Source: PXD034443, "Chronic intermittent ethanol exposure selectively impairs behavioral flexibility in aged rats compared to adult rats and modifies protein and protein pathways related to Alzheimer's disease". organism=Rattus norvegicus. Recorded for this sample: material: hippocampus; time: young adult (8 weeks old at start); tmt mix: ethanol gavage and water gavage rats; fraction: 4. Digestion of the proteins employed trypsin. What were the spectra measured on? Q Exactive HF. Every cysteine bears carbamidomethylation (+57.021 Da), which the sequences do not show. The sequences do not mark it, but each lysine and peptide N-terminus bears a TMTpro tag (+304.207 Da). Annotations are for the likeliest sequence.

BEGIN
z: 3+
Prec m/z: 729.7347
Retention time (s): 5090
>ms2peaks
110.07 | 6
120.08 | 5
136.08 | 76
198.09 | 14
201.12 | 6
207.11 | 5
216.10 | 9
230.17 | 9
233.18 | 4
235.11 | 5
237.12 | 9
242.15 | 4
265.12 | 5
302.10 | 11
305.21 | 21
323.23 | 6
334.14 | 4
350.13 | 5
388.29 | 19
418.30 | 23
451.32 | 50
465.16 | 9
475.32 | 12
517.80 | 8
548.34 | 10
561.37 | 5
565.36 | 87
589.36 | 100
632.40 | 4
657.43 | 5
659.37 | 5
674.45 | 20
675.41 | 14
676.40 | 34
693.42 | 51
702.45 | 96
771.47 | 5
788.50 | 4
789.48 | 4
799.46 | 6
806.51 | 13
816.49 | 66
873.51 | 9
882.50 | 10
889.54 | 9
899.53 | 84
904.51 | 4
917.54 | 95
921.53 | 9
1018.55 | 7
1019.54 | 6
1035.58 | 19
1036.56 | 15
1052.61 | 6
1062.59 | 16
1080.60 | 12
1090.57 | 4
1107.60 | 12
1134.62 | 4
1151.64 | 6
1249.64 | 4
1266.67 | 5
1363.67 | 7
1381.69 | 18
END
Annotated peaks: y1 +K at 451.32, y2 +N at 565.36, y3 +Q at 693.42, y4 +L at 806.51, y5 +D at 921.53, y6 +D at 1036.56, y7 +A at 1107.60, b1 +L at 418.30, b2 +G at 475.32, b3 +N at 589.36, b4 +I at 702.45, b5 +N at 816.49, b6 +T at 917.54, b7 +Y at 1080.60, b8 +A at 1151.64, b9 +D at 1266.67, b10 +D at 1381.69, y2-17 at 548.34, y3-18 at 675.41, y3-17 at 676.40, y4-18 at 788.50, y4-17 at 789.48, y5-17 at 904.51, y6-18 at 1018.55, y6-17 at 1019.54, y7-17 at 1090.57, b5-17 at 799.46, b6-18 at 899.53, b7-18 at 1062.59, b8-17 at 1134.62, b9-17 at 1249.64, b10-18 at 1363.67, a3 at 561.37, a4 at 674.45, a6 at 889.54, a7 at 1052.61, int(NT-18) at 198.09, int(YA-28) at 207.11, int(NT) at 216.10, int(YA) at 235.11, int(TY-28) at 237.12, int(LQ) at 242.15, int(TY) at 265.12, int(ADD) at 302.10, int(YAD) at 350.13, int(YADD) at 465.16, imm Y at 136.08, whole tag at 305.21
Best match: LGNINTYADDLQNK
Conf.: very strong, 99%
PTMs: only the fixed ones | Precursor error: -0.3 ppm | Explained intensity: 90% | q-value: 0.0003 | Taxon: Rattus norvegicus | Neutral mass: 2186.182 Da | Stretches of unproven order: none